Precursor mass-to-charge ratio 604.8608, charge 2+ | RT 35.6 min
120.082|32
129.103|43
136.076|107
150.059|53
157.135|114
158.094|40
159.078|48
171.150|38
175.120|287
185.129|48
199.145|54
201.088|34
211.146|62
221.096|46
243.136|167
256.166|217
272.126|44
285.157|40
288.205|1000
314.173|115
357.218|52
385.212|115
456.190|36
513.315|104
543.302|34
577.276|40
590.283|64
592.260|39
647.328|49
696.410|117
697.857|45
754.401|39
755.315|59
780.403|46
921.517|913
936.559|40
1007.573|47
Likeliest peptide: ALATRPPVDLR (99%)
Elemental formula: C53H93N17O15
Monoisotopic mass: 1207.7037 Da
Protein: Hypothetical sun protein (BruAb2_0824, Q577G7)
Species: Brucella abortus
Neutral mass: 1207.707 Da
Peak assignments: a2 = 157.135 | y1-NH3 = 158.094 | y1 = 175.120 | b2 = 185.129 | b3 = 256.166 | y2 = 288.205 | b4 = 357.218 | b5 = 513.315 | y6 = 696.410 | b9 = 921.517 | y9-NH3 = 1007.573

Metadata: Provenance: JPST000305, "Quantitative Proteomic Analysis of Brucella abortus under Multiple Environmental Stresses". Sample species: Brucella abortus. Conditions of this sample: strain: 104-M; material: cells. Proteolytic enzyme: trypsin. Mass spectrometer used: Q Exactive.